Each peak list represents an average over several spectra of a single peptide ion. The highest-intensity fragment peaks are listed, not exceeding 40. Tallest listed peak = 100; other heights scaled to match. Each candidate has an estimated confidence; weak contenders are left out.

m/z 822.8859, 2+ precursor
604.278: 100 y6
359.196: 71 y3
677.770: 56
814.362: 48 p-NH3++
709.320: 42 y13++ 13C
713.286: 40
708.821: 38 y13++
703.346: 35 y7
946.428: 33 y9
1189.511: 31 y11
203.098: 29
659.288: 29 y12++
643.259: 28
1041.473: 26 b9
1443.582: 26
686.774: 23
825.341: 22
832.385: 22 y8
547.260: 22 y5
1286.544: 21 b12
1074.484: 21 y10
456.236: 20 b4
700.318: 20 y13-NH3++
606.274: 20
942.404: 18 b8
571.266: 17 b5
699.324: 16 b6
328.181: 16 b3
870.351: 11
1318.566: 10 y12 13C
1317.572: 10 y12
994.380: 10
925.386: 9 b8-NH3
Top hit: VEVQDQNEVGGMPSR 0.99
Theoretical neutral mass: 1643.7573 Da
Backbone bonds with an ion: 10 of 14
Order not shown by the fragments: V1-E2, G11-M12, P13-R15

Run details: The sample was obtained from Zea mays. Precursors were fragmented using CID.